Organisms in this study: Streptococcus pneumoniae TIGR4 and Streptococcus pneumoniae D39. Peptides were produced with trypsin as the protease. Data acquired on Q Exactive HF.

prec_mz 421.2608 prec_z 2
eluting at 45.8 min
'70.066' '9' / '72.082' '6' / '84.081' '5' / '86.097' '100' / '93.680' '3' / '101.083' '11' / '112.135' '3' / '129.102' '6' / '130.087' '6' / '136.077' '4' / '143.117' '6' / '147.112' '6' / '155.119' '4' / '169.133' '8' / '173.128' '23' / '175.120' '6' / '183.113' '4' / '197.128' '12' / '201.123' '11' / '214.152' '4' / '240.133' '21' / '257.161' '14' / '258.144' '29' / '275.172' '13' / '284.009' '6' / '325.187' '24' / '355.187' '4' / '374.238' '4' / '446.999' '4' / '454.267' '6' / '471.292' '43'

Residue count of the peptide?
Residue count: 8.

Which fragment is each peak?
y1+ 147.112
y2+ 275.172
y3+ 374.238
y4+ 471.292
b2+ 201.123
b3+ 258.144
y1-H2O+ 129.102
y1-NH3+ 130.087
y2-H2O+ 257.161
y4-NH3+ 454.267
b2-H2O+ 183.113
b3-H2O+ 240.133
a2+ 173.128
PV-CO internal 169.133
PV internal 197.128
PVQ internal 325.187
imm P 70.066
imm V 72.082
imm K-NH3 84.081
imm L/I 86.097

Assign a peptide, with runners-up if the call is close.
LSGIPVQK
Confidence in the match: confident
Other candidates: -

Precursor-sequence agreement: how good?
The calculated value is m/z 421.2607, and the resulting error is +0.2 ppm.

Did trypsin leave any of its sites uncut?
Missed sites: 0.

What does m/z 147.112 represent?
m/z 147.112 is y1+: the last residue (K), charge 1+.

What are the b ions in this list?
b2 and b3.